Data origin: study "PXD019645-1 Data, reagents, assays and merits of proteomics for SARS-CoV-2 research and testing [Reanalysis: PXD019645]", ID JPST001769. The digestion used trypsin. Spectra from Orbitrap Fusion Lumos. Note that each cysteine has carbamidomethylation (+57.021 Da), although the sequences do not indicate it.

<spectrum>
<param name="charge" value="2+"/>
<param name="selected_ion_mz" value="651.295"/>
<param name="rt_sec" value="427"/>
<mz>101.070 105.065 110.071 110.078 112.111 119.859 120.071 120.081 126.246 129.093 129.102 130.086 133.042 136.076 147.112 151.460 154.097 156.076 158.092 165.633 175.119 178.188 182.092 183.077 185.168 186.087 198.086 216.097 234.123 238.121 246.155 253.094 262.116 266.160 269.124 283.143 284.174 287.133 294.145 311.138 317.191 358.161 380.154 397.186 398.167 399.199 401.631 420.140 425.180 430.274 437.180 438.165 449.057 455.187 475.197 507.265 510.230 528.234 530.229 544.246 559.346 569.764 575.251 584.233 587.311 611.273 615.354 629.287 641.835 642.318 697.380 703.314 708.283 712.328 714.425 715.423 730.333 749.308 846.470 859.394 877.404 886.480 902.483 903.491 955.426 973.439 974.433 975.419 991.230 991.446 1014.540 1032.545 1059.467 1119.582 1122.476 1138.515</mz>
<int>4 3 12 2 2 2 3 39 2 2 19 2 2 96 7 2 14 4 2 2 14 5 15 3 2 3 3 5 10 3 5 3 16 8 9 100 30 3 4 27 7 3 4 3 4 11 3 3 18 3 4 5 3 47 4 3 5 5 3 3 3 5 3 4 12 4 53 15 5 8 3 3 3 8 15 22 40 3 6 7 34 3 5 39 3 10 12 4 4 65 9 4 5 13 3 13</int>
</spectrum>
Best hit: YFNFTTEDHK 0.99
PTMs: none
Molecular formula: C60H80N14O19
Calculated mass: 1300.5724 Da
Share of listed intensity explained: 57%
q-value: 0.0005
Observed mass: 1300.575 Da
Order not shown by the fragments: none
Fragment assignments:
m/z 110.071: imm. H
m/z 120.081: imm. F
m/z 129.102: y1-H2O
m/z 130.086: y1-NH3
m/z 136.076: imm. Y
m/z 147.112: y1
m/z 234.123: int(FN-CO)
m/z 253.094: int(DH)
m/z 262.116: int(FN)
m/z 266.160: y2-H2O
m/z 283.143: a2
m/z 284.174: y2
m/z 311.138: b2
m/z 397.186: a3
m/z 399.199: y3
m/z 425.180: b3
m/z 510.230: y4-H2O
m/z 528.234: y4
m/z 569.764: y9++
m/z 611.273: y5-H2O
m/z 629.287: y5
m/z 712.328: y6-H2O
m/z 730.333: y6
m/z 859.394: y7-H2O
m/z 877.404: y7
m/z 973.439: y8-H2O
m/z 991.446: y8
m/z 1138.515: y9